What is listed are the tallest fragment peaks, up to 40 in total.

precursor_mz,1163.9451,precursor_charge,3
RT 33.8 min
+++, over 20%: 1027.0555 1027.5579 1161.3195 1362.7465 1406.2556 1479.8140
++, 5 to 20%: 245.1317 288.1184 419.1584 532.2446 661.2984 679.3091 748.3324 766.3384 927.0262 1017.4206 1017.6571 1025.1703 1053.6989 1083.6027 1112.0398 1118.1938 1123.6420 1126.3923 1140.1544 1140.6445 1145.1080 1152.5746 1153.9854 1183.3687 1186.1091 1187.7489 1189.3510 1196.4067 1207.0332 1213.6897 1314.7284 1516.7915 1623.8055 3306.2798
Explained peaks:
245.1317: b2
288.1184: int TDA
532.2446: b5
661.2984: b6-H2O
679.3091: b6
748.3324: b7-H2O
766.3384: b7
1027.0555: y19(2+)
1027.5579: y19(2+) 13C
1083.6027: y20(2+)
1140.1544: y21(2+)
1213.6897: y22(2+)
1362.7465: y25(2+)
1406.2556: y26(2+)
1479.8140: y27(2+)
Peptide candidates: {"MLTDAFSPSNFLISNPAALREVVQTQGQSLVR": "good, 90%"}
Modifications: none; Chemical formula: C153H249N43O48S; Calculated monoisotopic mass: 3488.8086 Da; Error: +1.4 ppm; Cleavages seen: 8 of 31; From protein: Poly(3-hydroxyalkanoate) polymerase (CCNA_01444, A0A0H3C9D4); Residues: 233-264; Protein's organism: Caulobacter vibrioides; Observed mass: 3488.813 Da; Order taken from the database: M1-L2, T3-A5, P8-N10, S14-R32

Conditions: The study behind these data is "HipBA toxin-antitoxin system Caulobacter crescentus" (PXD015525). The biological material was derived from Caulobacter vibrioides NA1000. Sample conditions: strain: NA1000; material: cells; genotype: wild type; time: exponential phase; medium: PYE; extract: SCX fraction, IMAC phosphopeptide enrichment. The enzyme used for digestion was trypsin. Data were collected with HCD fragmentation on Q Exactive.